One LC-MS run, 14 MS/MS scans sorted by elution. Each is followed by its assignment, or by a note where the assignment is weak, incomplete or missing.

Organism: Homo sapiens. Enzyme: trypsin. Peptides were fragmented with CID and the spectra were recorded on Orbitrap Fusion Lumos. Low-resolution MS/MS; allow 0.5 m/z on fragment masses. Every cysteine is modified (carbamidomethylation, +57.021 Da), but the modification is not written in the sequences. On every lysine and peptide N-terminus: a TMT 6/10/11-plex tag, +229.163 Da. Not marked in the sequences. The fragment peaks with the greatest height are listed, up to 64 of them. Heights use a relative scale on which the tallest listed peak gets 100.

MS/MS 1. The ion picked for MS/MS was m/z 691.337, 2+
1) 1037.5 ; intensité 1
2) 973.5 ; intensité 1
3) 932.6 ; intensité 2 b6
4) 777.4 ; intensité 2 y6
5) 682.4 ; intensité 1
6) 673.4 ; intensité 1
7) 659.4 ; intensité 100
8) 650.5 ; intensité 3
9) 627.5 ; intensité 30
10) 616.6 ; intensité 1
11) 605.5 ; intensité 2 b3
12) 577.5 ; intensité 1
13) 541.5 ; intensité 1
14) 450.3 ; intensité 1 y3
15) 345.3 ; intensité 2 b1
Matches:
- DM(ox)IPTEM(ox)QR	0.90
Bonds covered: 3 of 8
Protein's organism: Homo sapiens
Residues whose order the peaks leave open: M2-I3, P4-E6, M7-R9

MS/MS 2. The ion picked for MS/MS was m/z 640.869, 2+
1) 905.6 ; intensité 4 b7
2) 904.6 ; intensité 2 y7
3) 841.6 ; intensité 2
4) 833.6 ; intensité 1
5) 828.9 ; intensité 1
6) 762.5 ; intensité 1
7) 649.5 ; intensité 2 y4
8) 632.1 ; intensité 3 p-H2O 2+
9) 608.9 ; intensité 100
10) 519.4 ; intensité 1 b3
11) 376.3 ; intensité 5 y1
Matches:
- M(ox)AAIGTDK	0.80
- M(ox)AALGTDK	0.10

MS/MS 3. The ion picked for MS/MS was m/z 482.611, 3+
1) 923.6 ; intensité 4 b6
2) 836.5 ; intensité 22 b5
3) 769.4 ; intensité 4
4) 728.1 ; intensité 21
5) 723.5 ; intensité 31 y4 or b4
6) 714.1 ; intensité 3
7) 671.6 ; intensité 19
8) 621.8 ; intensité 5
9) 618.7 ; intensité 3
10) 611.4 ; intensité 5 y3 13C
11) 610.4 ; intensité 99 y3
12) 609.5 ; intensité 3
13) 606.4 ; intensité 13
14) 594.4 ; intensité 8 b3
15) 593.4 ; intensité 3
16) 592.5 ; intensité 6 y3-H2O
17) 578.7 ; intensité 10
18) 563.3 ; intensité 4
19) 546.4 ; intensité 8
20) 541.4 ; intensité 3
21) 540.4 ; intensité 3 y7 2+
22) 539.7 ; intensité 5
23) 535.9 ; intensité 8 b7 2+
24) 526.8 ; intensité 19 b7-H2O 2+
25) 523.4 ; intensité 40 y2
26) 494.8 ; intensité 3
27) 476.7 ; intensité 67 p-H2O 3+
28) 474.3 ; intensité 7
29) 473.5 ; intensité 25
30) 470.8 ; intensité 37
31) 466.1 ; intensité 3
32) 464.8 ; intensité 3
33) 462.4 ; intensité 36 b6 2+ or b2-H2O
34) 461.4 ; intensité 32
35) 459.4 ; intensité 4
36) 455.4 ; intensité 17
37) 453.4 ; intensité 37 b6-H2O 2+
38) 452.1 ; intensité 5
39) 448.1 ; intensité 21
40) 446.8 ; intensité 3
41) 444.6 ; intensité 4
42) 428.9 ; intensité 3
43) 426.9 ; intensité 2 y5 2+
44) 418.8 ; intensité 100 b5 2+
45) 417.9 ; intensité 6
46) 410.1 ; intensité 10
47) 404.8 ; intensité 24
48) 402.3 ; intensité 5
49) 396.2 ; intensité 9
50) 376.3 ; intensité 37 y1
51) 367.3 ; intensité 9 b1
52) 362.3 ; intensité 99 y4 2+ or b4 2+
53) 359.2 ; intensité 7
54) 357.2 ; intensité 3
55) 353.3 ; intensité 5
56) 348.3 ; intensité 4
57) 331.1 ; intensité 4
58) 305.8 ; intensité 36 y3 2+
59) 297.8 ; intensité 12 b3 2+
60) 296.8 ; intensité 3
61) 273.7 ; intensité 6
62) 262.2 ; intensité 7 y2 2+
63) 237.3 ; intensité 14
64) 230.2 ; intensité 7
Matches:
- HINELSM(ox)K	0.99
Bonds covered: 5 of 7
Protein's organism: Homo sapiens
Residues whose order the peaks leave open: I2-N3, E4-L5

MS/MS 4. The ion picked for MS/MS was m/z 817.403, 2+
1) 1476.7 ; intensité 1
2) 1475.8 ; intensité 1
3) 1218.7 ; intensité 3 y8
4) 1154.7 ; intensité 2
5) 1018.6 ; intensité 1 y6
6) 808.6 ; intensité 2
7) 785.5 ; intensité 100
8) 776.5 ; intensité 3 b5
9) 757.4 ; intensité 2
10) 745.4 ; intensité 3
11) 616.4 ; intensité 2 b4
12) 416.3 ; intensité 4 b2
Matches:
- ADAECYTAM(ox)K	0.90
Bonds covered: 3 of 9
Protein's organism: Homo sapiens
Residues whose order the peaks leave open: A1-D2, A3-E4, Y6-K10

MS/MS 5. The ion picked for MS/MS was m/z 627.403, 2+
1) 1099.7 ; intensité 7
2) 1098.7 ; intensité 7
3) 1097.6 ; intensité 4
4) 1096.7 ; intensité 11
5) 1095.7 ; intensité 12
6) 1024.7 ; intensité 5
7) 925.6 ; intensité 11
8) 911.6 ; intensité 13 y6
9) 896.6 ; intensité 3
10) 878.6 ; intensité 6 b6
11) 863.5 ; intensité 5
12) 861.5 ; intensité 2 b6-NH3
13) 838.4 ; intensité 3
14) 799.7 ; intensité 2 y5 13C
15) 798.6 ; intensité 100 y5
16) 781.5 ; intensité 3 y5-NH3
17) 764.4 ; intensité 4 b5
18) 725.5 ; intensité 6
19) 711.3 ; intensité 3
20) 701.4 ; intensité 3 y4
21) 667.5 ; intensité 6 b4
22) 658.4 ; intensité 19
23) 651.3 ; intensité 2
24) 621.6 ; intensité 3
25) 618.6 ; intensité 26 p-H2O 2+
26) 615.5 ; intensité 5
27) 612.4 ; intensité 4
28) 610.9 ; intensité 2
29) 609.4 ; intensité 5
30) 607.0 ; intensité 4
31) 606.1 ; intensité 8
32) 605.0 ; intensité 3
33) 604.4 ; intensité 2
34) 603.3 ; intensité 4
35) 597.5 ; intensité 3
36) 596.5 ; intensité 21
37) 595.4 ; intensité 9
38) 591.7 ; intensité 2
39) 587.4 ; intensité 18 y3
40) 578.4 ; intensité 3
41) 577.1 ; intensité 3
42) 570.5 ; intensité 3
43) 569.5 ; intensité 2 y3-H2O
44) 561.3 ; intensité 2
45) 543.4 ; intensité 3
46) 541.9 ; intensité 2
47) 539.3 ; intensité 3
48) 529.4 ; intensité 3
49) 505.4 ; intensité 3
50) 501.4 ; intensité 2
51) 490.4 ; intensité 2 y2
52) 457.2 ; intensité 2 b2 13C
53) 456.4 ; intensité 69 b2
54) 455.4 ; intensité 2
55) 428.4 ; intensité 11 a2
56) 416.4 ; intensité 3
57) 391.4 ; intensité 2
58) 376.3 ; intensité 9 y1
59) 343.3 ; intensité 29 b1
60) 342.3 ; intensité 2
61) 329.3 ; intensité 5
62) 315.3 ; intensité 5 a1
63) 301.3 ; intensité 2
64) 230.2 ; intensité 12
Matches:
- LIPNPNK	0.99
Bonds covered: 6 of 6
Protein's organism: Homo sapiens
Residues whose order the peaks leave open: none

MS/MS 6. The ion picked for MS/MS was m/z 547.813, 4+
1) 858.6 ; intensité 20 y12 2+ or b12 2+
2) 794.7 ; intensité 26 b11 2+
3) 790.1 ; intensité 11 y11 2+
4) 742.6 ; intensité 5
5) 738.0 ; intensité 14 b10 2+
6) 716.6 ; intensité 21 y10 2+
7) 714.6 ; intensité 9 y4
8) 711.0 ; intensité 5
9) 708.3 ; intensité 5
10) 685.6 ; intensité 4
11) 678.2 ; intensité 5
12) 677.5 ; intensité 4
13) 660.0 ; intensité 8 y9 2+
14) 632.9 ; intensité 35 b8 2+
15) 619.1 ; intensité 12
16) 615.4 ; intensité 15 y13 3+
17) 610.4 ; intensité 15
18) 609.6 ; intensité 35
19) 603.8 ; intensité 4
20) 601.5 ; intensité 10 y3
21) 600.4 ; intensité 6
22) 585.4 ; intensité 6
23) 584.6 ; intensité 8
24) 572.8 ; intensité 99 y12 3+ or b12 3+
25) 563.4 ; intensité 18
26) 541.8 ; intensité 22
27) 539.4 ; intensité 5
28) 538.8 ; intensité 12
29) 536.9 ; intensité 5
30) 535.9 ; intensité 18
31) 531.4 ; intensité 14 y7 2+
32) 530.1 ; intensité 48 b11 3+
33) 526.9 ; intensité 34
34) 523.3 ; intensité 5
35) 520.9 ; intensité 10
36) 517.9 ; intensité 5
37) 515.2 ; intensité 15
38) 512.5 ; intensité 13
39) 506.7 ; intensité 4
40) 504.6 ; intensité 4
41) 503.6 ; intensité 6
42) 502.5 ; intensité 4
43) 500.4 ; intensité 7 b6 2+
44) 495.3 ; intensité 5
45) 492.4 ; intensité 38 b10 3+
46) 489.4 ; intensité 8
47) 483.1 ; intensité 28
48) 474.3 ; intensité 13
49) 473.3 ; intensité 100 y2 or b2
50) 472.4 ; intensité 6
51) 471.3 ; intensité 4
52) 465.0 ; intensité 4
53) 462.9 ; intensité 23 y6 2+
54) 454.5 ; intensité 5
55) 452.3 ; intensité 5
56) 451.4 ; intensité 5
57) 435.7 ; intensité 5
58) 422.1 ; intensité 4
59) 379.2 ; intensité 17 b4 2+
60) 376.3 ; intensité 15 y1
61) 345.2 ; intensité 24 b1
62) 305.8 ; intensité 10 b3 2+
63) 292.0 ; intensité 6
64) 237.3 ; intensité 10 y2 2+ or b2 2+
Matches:
- DQHFLEQHPLLQPK	0.99
Bonds covered: 10 of 13
Protein's organism: Homo sapiens
Residues whose order the peaks leave open: Q2-H3, P9-L10, Q12-P13

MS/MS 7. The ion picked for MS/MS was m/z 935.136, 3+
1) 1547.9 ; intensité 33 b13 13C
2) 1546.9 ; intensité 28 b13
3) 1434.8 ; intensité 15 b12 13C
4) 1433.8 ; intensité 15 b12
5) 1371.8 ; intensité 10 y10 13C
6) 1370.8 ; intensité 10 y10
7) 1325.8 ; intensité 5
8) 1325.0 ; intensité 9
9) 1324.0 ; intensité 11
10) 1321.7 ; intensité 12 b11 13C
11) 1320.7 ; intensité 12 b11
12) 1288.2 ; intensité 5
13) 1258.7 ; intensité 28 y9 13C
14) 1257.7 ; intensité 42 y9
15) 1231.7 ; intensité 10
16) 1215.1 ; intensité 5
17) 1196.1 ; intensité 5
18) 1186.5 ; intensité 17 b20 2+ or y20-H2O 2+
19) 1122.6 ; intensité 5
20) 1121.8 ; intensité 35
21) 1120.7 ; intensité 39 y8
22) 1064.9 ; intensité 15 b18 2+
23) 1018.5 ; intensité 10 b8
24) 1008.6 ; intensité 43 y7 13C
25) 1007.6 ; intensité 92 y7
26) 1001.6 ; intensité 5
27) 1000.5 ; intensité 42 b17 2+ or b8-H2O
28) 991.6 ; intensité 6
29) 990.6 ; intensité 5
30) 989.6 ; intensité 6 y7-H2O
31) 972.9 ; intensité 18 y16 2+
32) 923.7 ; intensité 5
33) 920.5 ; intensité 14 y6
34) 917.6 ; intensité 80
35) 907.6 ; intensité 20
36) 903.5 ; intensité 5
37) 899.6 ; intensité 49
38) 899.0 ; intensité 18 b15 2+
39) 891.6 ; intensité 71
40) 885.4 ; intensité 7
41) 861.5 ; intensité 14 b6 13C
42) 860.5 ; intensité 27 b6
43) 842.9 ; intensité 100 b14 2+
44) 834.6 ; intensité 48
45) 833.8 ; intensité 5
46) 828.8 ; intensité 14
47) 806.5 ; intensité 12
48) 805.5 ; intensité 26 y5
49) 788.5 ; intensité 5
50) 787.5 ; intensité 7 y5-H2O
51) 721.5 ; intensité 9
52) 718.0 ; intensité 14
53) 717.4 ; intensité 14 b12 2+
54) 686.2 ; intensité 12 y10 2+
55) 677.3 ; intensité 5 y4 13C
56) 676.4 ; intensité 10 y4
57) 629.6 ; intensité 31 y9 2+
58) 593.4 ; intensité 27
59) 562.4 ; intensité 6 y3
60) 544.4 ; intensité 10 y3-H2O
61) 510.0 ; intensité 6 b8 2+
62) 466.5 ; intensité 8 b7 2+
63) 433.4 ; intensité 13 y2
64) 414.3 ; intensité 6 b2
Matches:
- IACNGDASSSQIIHISDENEGK	0.99
Bonds covered: 14 of 21
Protein's organism: Homo sapiens
Residues whose order the peaks leave open: I1-A2, C3-D6, S9-Q11, G21-K22

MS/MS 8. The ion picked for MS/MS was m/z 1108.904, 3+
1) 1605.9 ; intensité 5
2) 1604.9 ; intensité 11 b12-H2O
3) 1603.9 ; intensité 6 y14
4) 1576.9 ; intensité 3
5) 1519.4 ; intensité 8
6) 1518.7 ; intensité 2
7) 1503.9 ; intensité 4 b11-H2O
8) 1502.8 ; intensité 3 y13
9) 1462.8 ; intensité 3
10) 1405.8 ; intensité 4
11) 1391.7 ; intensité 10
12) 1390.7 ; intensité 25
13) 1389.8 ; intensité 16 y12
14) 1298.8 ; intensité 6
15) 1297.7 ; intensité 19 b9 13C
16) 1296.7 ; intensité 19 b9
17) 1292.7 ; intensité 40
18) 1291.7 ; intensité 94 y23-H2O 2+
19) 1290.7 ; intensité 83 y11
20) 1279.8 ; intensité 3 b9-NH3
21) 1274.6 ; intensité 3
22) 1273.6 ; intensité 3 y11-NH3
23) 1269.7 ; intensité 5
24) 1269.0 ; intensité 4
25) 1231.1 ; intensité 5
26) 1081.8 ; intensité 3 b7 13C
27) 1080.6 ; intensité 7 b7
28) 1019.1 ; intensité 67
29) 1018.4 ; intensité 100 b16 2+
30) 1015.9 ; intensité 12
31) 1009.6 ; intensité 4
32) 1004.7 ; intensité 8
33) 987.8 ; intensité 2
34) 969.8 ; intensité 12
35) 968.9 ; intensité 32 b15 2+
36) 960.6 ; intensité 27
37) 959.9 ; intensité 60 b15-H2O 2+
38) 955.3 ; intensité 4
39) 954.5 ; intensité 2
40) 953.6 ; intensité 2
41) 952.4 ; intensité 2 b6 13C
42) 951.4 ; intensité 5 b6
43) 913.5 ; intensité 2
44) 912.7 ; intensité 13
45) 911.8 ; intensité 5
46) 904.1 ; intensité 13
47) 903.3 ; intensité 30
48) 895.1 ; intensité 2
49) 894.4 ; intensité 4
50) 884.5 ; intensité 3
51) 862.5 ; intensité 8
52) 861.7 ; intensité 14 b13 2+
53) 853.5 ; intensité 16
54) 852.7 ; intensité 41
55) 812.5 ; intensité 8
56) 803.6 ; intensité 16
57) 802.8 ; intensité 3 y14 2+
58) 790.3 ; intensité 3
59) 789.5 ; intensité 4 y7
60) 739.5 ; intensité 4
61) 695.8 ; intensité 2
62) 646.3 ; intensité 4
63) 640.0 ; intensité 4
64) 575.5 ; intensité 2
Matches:
- HTEQLLESEPQTVTLVPEQFSNANIDR	0.90
Bonds covered: 8 of 26
Protein's organism: Homo sapiens
Residues whose order the peaks leave open: H1-L6, S8-E9, P10-V13, P17-F20, S21-R27

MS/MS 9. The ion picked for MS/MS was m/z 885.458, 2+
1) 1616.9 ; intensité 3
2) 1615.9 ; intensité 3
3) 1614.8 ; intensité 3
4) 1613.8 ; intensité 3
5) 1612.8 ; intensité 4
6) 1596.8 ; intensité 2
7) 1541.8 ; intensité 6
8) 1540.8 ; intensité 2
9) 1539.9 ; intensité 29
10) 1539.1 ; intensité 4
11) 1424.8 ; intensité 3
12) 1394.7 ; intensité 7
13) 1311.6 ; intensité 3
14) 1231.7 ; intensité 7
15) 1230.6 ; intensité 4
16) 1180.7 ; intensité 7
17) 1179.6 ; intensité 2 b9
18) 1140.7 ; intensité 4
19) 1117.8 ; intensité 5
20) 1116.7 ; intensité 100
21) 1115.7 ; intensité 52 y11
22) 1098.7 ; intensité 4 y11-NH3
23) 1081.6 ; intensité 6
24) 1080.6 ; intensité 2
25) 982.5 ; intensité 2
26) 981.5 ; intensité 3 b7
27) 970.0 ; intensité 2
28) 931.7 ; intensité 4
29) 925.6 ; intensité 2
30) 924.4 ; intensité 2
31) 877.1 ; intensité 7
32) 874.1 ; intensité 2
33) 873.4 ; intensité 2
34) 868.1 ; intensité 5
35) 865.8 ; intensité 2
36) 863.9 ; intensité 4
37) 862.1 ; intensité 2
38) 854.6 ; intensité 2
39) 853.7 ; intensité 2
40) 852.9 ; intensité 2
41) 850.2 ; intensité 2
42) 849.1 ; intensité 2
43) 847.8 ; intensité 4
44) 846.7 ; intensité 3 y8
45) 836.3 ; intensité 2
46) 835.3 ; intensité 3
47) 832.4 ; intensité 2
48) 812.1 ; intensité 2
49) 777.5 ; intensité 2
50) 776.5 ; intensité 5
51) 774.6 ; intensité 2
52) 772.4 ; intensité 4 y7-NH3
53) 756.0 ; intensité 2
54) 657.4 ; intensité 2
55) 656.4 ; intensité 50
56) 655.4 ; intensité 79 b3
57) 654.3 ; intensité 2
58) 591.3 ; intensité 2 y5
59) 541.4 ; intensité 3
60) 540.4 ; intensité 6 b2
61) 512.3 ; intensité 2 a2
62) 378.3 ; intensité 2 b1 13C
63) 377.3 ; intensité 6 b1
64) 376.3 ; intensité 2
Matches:
- FYDPTAGVVMLDGR	0.99
Bonds covered: 6 of 13
Protein's organism: Homo sapiens
Residues whose order the peaks leave open: P4-A6, M10-R14

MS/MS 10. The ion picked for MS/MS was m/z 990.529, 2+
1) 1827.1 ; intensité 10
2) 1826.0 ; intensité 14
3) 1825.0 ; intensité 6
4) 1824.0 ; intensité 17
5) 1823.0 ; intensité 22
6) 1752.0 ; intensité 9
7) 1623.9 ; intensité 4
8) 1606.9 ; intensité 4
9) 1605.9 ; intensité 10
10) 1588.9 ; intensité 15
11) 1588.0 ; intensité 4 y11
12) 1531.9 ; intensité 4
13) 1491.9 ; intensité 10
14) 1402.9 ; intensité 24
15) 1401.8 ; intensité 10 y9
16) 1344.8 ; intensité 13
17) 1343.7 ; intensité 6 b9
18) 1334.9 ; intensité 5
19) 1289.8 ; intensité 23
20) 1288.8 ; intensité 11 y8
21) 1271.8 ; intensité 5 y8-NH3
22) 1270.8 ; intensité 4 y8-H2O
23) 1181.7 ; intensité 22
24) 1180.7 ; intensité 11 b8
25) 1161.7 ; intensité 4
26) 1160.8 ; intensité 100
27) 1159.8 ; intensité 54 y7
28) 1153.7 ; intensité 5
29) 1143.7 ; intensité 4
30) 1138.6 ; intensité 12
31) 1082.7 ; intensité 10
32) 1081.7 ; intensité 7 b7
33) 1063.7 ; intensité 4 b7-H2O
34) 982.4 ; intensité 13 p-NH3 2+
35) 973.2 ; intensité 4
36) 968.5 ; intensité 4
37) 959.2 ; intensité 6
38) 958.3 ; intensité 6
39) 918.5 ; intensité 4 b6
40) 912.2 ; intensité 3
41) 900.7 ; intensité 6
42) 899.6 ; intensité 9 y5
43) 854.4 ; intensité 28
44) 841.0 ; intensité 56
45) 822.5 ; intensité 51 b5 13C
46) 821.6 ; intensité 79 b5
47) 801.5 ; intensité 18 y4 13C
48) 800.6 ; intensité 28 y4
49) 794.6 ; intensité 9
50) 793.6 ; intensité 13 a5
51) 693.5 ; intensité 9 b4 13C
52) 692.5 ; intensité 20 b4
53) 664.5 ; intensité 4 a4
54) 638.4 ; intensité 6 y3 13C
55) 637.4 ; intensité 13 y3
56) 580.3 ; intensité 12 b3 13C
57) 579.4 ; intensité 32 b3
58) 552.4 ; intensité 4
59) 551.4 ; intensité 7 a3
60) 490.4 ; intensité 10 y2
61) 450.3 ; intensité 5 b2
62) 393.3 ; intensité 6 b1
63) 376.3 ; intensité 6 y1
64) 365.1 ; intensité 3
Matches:
- YGELEPYVYFNK	0.99
Bonds covered: 11 of 11
Protein's organism: Homo sapiens
Residues whose order the peaks leave open: none

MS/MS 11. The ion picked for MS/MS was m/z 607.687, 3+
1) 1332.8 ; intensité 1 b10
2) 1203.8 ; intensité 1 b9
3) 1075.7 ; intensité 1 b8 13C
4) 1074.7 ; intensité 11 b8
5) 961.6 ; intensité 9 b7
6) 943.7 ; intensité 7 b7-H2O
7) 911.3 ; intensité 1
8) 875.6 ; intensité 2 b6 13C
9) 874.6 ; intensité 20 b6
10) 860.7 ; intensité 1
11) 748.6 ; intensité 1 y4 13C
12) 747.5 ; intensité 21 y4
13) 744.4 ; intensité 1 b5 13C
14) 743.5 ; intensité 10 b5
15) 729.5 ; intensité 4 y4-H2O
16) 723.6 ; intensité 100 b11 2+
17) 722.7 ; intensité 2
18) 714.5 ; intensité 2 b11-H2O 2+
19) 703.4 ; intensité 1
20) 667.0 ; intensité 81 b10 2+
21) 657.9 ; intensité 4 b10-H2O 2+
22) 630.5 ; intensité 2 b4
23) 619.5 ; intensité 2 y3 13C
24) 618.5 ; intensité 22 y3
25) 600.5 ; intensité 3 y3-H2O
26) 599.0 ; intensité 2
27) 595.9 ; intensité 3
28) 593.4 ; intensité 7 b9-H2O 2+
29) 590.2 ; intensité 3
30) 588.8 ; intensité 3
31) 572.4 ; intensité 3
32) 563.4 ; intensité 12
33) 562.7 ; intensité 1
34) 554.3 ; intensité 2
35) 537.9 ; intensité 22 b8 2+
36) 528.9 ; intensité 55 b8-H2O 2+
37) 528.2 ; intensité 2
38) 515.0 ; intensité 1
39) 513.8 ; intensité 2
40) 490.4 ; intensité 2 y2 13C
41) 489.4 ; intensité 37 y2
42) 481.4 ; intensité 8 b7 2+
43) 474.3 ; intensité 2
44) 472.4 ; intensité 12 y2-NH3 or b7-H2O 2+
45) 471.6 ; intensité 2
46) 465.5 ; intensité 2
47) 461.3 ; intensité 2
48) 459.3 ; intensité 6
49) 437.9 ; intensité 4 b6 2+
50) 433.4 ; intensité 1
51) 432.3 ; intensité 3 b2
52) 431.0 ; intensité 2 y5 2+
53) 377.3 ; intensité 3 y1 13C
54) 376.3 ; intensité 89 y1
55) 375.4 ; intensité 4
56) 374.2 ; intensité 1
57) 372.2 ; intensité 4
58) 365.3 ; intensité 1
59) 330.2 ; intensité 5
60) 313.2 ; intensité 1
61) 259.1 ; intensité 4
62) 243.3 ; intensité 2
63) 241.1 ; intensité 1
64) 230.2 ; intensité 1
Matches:
- TTPTLMSLEELK	0.99
Bonds covered: 9 of 11
Protein's organism: Homo sapiens
Residues whose order the peaks leave open: T1-T2, P3-T4

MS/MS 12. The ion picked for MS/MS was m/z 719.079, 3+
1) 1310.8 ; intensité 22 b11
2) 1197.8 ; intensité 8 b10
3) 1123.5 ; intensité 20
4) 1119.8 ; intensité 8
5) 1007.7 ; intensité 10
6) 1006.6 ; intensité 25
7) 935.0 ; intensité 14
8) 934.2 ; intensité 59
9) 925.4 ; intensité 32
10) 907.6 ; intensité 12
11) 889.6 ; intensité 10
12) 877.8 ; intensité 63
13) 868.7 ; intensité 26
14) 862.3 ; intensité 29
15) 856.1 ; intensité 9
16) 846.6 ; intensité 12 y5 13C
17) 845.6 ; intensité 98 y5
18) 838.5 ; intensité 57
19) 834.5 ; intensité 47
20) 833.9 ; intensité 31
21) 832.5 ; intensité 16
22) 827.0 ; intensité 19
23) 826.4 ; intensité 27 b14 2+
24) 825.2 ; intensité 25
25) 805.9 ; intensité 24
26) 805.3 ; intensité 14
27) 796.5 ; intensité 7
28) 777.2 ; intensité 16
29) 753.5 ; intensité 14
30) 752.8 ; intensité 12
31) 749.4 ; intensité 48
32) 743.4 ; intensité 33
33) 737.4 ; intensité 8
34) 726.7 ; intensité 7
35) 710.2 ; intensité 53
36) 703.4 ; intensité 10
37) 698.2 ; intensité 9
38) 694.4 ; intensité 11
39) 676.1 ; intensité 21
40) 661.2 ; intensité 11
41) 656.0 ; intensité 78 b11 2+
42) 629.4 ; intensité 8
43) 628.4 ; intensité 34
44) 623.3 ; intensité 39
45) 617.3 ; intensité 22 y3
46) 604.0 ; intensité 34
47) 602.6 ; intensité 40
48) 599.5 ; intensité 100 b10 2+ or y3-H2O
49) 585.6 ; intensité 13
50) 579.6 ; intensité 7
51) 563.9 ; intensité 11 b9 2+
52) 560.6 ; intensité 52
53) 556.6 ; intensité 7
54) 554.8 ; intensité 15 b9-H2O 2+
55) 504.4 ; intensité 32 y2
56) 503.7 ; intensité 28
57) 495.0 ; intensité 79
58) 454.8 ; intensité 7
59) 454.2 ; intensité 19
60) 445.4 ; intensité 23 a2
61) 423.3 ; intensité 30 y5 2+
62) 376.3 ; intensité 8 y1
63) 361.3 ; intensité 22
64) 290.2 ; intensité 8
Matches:
- ENAGVDPTLAIPMIQK	0.90
Bonds covered: 6 of 15
Protein's organism: Homo sapiens
Residues whose order the peaks leave open: E1-L9, P12-M13

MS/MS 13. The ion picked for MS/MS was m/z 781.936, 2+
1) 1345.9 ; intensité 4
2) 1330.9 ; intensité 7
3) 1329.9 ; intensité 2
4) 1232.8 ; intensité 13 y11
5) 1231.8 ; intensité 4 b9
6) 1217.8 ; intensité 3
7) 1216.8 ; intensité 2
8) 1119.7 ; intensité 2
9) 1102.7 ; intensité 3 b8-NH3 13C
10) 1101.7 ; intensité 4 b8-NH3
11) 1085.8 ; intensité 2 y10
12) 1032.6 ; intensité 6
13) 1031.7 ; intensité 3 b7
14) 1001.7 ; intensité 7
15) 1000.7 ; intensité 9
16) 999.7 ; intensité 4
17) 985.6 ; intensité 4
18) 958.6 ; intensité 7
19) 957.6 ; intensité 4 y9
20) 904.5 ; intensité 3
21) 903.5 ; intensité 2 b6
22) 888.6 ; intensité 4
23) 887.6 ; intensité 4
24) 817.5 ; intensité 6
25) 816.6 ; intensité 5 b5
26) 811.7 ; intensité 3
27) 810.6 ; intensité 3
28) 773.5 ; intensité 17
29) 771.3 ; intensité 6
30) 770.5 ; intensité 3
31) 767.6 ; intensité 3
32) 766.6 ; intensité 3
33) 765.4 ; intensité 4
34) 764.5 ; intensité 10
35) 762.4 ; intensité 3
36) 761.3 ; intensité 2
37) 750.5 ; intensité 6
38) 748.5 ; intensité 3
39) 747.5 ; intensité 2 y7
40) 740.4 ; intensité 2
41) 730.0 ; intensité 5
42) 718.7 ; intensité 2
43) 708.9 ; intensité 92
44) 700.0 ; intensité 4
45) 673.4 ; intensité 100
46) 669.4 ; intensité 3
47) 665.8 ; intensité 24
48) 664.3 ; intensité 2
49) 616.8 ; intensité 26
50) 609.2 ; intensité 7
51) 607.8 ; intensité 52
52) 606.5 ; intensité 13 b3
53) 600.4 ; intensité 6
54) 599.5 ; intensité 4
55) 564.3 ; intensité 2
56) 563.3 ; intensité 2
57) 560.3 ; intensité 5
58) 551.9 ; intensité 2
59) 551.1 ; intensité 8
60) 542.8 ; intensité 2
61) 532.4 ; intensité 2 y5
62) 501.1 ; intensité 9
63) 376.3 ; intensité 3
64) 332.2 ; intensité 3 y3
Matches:
- TFQPLSQSLLAE	0.90
Bonds covered: 7 of 11
Protein's organism: Homo sapiens
Residues whose order the peaks leave open: P4-L5, S8-L9, L10-E12

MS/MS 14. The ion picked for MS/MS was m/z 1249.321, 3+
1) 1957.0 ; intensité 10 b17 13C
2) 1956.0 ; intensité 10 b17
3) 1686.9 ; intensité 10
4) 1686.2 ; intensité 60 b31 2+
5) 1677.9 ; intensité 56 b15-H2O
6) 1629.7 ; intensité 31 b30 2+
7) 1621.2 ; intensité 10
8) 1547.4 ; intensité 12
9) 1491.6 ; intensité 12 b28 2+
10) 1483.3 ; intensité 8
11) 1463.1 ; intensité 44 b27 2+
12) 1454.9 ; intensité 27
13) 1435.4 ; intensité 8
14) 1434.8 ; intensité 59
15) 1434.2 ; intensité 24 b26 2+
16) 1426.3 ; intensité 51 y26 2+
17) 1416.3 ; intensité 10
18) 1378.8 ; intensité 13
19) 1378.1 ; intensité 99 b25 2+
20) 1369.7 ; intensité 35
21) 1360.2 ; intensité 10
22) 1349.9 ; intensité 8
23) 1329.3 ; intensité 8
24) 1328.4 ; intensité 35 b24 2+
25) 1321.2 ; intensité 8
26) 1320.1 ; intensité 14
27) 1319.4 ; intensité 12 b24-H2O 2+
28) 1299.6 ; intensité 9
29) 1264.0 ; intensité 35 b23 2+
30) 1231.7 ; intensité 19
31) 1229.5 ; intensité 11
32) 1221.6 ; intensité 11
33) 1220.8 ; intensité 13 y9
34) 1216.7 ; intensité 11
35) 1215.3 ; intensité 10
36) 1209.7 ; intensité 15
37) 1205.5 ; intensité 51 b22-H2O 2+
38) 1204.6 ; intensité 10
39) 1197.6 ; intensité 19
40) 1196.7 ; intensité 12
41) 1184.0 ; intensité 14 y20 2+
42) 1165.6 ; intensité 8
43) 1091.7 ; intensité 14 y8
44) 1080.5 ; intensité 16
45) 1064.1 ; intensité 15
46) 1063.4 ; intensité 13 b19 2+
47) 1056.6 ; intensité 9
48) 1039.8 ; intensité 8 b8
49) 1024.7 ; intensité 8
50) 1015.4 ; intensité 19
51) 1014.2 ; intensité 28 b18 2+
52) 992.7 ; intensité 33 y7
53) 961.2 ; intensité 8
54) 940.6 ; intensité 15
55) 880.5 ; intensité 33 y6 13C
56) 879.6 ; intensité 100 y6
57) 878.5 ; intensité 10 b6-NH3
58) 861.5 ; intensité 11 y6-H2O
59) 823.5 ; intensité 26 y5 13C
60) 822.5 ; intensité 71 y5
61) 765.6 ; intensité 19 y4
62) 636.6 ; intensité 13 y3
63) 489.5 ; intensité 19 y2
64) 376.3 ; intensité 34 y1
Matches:
- MFQSTAGSGGVQEDALM(ox)AVSTLVEVLGGEFLK	0.65
- M(ox)FQSTAGSGGVQEDALMAVSTLVEVLGGEFLK	0.25
Protein's organism: Homo sapiens